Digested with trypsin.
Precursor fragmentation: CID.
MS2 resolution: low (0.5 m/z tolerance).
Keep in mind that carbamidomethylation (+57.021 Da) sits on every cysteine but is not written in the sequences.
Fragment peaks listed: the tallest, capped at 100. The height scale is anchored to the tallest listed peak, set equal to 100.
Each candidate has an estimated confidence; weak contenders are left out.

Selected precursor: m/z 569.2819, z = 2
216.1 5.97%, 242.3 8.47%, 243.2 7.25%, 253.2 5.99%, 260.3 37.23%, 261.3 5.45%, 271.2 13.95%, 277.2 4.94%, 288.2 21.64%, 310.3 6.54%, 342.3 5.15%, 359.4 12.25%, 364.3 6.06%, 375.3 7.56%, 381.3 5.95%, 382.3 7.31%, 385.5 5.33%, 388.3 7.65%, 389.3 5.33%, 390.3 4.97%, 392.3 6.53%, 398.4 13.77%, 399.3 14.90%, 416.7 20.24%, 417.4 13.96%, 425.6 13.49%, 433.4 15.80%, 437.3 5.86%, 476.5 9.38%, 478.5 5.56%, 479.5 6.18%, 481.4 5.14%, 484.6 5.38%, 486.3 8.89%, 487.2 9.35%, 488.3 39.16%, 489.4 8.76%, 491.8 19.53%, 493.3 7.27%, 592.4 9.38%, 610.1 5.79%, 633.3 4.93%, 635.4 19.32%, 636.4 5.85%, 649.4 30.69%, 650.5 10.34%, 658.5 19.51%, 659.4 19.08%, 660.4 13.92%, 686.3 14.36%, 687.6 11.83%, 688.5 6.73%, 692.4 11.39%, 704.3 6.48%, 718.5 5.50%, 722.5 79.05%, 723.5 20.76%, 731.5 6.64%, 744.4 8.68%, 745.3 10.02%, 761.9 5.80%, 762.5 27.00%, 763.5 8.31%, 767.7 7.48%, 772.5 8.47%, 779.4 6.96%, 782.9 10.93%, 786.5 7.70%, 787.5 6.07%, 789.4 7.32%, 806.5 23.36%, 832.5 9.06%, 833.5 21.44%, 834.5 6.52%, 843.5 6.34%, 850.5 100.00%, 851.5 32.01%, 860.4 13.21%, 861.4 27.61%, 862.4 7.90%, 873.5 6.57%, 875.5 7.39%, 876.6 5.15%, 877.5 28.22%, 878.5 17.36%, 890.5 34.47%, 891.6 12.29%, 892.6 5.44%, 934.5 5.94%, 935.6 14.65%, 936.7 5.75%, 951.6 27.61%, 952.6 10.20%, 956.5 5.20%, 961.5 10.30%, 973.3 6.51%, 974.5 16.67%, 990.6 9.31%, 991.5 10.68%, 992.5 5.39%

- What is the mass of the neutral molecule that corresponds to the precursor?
  The value is 1136.549 Da, the product of (m/z − 1.00728) and 2.

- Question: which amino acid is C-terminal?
  Lysine, K.

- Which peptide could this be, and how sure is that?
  {"WTQSM[+15.9949]EVLK": 0.99}

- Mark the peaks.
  {"y2": 260.3, "y3": 359.4, "y4": 488.3, "y5": 635.4, "y6": 722.5, "y7": 850.5, "y8": 951.6, "y8^2": 476.5, "b2": 288.2, "b6": 779.4, "b8": 991.5, "y2-H2O": 242.3, "y3-NH3": 342.3, "y7-H2O": 832.5, "y7-NH3": 833.5, "y8-NH3": 934.5, "b3-H2O": 398.4, "b3-NH3": 399.3, "b4-NH3": 486.3, "b5-NH3": 633.3, "b7-H2O": 860.4, "b7-NH3": 861.4, "a3": 388.3, "y4 isotope": 489.4, "y5 isotope": 636.4, "y6 isotope": 723.5, "y7-NH3 isotope": 834.5, "y7 isotope": 851.5, "b7-NH3 isotope": 862.4, "y8 isotope": 952.6, "b8 isotope": 992.5}

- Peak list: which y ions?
  y2, y3, y4, y5, y6, y7 and y8.

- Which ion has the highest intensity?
  m/z 850.5 is y7: the last 7 residues (QSMEVLK), charge 1+.